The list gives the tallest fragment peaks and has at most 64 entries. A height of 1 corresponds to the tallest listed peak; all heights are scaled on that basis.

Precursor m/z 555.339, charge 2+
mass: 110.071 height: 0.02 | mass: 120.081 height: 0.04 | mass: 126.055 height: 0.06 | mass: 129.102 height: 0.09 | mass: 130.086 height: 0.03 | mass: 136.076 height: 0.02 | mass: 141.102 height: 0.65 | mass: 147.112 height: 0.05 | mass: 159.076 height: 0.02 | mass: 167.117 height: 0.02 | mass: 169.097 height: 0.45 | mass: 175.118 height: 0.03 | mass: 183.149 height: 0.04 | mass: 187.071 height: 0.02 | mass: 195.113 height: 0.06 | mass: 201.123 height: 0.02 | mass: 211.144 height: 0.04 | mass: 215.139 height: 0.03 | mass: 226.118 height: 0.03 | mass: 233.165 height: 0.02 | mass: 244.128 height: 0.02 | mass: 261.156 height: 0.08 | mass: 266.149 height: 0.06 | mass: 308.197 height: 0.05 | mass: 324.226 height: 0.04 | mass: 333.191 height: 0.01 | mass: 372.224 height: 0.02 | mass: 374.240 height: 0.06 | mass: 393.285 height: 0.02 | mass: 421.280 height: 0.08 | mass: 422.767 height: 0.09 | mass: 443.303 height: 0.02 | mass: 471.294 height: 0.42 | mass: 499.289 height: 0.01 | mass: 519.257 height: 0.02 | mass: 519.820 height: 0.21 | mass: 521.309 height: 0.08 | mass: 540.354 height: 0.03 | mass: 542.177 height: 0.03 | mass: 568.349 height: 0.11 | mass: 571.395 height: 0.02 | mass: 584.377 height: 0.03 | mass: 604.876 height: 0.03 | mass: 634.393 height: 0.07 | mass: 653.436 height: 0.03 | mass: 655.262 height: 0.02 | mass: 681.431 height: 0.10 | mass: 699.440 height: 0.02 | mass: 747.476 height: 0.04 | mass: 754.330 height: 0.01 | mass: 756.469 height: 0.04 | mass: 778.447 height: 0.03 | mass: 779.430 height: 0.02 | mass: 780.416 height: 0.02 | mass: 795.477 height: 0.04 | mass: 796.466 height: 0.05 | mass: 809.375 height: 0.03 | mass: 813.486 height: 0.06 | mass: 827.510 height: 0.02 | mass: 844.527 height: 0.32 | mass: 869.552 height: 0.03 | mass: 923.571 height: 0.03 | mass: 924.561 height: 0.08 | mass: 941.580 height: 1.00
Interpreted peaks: 941.58: y8 | 141.10: a2 | 169.10: b2 | 471.29: y8^2+ | 844.53: y7 | 519.82: y9^2+ | 568.35: internal-PPLLF | 681.43: internal-PPLLFL | 422.77: y7^2+ | 129.10: y1-H2O | 521.31: y4 | 924.56: y8-NH3 | 261.16: y2 | 421.28: internal-PPLL | 634.39: y5 | 374.24: y3 | 266.15: b3 | 195.11: internal-PP | 308.20: internal-PPL | 147.11: y1 | 211.14: internal-PL | 120.08: immonium F | 747.48: y6 | 183.15: internal-PL-CO | 324.23: internal-PLL | 584.38: internal-PLLFL | 130.09: y1-NH3 | 167.12: internal-PP-CO | 244.13: y2-NH3
ID: APPPLLFLNK (prob. 99%)
Chemical formula: C55H88N12O12
Calculated monoisotopic mass: 1108.6645 Da
Explained intensity: 83%
Source protein: Reticulon-1 (RTN1, Q16799)
Neutral mass: 1108.663 Da
Order taken from the database: none

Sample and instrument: This one is from Homo sapiens. Fragmented by HCD.